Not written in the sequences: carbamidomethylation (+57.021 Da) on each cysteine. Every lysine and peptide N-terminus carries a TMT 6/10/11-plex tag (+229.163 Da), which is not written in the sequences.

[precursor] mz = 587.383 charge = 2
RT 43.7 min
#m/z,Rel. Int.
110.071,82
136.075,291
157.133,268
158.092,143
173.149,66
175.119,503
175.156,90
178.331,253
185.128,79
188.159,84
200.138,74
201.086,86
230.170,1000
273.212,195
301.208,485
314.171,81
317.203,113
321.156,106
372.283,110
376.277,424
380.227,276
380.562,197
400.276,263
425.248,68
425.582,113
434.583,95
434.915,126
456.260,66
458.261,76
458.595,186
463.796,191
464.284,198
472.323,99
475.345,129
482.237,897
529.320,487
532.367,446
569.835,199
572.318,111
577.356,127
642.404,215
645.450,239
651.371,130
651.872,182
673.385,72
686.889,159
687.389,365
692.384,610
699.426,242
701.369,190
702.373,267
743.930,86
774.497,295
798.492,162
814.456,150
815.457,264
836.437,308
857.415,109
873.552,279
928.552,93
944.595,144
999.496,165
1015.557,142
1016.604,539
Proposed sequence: AVEIGVK
Assignment confidence: 0.85
Close rivals: AVELGVK [0.10]
Modified residues: only the fixed ones
Explained intensity: 33%
Bonds covered: 6 of 6
Precursor neutral mass: 1172.751 Da
Residues the ladder does not order: none
Fragment matches (best match): 230.170 = tag ion; 273.212 = a1; 301.208 = b1; 372.283 = a2; 376.277 = y1; 400.276 = b2; 475.345 = y2; 529.320 = b3; 532.367 = y3; 642.404 = b4; 645.450 = y4; 699.426 = b5; 774.497 = y5; 798.492 = b6
Likely interfering peptide: SFLDSGYR (2+), giving 175.119 = y1; 482.237 = y4; 577.356 = b3; 692.384 = b4; 836.437 = b6; 857.415 = y7; 999.496 = b7

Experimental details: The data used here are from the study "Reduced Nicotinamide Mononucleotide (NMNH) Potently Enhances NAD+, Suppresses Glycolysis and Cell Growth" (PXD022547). Biological source: Homo sapiens. Conditions of this sample: material: cultured cells. Protease used: trypsin. Data were collected with HCD fragmentation on Orbitrap Fusion Lumos.